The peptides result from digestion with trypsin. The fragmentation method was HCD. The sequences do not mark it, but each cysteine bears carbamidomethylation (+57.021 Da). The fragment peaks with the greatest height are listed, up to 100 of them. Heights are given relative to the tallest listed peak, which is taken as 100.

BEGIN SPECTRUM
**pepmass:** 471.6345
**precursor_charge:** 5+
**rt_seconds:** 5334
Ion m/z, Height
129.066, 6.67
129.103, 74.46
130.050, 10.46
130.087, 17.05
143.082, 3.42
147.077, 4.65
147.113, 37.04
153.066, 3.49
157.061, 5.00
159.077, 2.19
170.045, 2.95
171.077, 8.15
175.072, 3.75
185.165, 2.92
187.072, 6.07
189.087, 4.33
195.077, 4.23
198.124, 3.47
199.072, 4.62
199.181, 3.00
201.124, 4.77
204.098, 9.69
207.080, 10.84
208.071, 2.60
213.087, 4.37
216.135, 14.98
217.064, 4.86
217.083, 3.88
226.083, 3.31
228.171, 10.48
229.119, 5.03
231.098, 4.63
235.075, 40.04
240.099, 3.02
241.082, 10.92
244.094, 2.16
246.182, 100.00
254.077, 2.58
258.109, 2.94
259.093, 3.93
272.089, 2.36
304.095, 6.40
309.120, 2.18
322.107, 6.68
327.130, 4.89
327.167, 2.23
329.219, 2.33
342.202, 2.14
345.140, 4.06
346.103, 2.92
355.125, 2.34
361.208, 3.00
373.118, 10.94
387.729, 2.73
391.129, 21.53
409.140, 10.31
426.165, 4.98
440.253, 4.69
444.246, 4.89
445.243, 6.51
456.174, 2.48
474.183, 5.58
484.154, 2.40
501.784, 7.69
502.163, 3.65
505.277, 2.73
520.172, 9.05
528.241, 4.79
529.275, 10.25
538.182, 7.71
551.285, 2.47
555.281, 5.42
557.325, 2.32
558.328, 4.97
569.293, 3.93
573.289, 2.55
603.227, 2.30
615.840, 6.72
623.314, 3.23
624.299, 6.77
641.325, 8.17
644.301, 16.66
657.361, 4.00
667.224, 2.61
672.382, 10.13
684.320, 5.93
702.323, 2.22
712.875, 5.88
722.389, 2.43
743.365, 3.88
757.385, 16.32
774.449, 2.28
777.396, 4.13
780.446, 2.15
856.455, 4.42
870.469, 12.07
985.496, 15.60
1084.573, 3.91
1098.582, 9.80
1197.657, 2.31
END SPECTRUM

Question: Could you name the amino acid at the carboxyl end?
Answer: That is lysine (K).

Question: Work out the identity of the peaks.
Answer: 129.103 y1-H2O | 130.087 y1-NH3 | 147.077 internal SS-CO | 147.113 y1 | 157.061 internal SS-H2O | 171.077 b2-CH4SO | 175.072 internal SS | 189.087 internal SE-CO | 198.124 internal SK-H2O | 199.072 internal SE-H2O | 201.124 internal ID-CO | 207.080 a2 | 216.135 internal SK | 217.064 b2-H2O | 217.083 internal SE | 228.171 y2-H2O | 229.119 internal ID | 231.098 internal EE-CO | 235.075 b2 | 241.082 internal EE-H2O | 246.182 y2 | 258.109 b3-CH4SO | 259.093 internal EE | 304.095 b3-H2O | 322.107 b3 | 329.219 internal SKI | 342.202 internal IDL | 345.140 b4-CH4SO | 361.208 y3 | 387.729 y6++ | 391.129 b4-H2O | 409.140 b4 | 444.246 internal SKID | 445.243 y7++ | 474.183 b5-CH4SO | 501.784 y8++ | 520.172 b5-H2O | 529.275 internal DRKE | 538.182 b5 | 558.328 y9++ | 603.227 b6-CH4SO | 615.840 y10++ | 667.224 b6 | 672.382 y11++ | 774.449 y6

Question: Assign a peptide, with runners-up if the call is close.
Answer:
1. M(+15.99)SSSEEESKIDLLDRKEDVK (0.99)